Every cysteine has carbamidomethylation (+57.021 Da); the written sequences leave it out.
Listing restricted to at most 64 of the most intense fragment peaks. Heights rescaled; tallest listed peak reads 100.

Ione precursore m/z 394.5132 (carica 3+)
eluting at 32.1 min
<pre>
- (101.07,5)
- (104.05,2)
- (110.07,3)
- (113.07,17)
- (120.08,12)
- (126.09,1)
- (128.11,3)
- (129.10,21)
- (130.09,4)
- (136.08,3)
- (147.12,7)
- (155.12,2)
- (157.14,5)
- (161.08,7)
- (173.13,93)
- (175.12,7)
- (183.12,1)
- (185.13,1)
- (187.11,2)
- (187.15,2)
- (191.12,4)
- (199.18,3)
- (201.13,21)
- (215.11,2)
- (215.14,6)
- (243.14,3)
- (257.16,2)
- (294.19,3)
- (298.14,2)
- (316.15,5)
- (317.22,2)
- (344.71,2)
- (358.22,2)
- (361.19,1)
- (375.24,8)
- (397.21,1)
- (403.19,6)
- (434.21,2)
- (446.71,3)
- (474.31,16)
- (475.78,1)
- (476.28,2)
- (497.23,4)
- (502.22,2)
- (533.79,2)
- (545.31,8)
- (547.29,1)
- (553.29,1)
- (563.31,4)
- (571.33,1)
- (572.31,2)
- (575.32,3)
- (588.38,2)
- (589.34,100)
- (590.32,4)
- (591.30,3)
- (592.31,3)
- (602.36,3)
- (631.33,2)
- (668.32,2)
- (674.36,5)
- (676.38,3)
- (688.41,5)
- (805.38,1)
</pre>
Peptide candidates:
1) GMTSHDCVFK 90%
Elemental formula: C49H76N14O16S2
Monoisotopic mass: 1180.5005 Da
Matched intensity: 17%
Measured neutral mass: 1180.518 Da
Residues whose order the peaks leave open: G1-M2, C7-V8
Peak identities: 129.10 y1-H2O, 120.08 imm. F, 147.12 y1, 161.08 a2, 403.19 y6(2+), 497.23 y8(2+), 130.09 y1-NH3, 446.71 y7(2+), 294.19 y2, 110.07 imm. H, 668.32 y5, 104.05 imm. M, 805.38 y6, 553.29 y4
Probably mixed in: TVDVTVR (2+, m/z 395.23): 175.12 y1, 201.13 b2, 316.15 b3, 375.24 y3, 474.31 y4, 589.34 y5, 688.41 y6

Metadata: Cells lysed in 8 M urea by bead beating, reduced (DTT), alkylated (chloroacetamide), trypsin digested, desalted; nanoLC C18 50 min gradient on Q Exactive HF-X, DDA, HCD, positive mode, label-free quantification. Experimental condition: material: bacterial cells; medium: meat simulation medium; time: exponential growth phase. For digestion, trypsin was used. Fragmentation by HCD; spectra measured on Q Exactive HF-X.